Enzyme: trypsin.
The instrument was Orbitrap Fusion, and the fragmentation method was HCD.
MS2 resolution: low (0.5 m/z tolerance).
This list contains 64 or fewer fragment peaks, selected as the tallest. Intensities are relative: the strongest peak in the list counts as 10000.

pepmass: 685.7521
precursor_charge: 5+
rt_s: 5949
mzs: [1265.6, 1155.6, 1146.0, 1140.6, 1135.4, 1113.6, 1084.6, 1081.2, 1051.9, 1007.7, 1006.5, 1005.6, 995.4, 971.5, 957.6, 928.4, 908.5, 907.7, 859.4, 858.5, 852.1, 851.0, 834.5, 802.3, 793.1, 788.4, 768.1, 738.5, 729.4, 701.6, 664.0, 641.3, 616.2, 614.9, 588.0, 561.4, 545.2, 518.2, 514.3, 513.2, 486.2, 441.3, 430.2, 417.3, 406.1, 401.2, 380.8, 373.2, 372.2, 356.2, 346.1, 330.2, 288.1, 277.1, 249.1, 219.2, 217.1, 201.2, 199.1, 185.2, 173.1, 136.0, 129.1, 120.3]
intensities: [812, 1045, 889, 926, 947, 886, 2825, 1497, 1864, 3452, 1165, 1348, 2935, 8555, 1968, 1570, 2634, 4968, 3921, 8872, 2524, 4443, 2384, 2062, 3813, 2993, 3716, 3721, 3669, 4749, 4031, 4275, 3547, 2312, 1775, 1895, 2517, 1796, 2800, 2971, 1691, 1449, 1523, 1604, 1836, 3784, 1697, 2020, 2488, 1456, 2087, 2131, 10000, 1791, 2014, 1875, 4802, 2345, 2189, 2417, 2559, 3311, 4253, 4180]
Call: LRQDQFAFEEFTVLDTVIM[+15.9949]GHKELWEVK, probability 98%
PTMs: oxidation on M19 | Precursor error: +2.0 ppm | Bond coverage: 11 of 27 | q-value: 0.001 | Observed mass: 3423.724 Da | Stretches of unproven order: L1-R2, Q3-D4, F8-E9, T12-V13, D15-L24, W25-K28
Labelled peaks:
| m/z | ion |
|---|---|
| 561.4 | y4 |
| 851.0 | y14 2+ |
| 907.7 | y15 2+ |
| 1007.7 | y17 2+ |
| 1081.2 | y18 2+ |
| 1146.0 | y19 2+ |
| 136.0 | b2 2+ |
| 513.2 | b4 |
| 641.3 | b5 |
| 788.4 | b6 |
| 430.2 | b7 2+ |
| 1135.4 | b9 |
| 129.1 | y1-H2O |
| 120.3 | immonium F |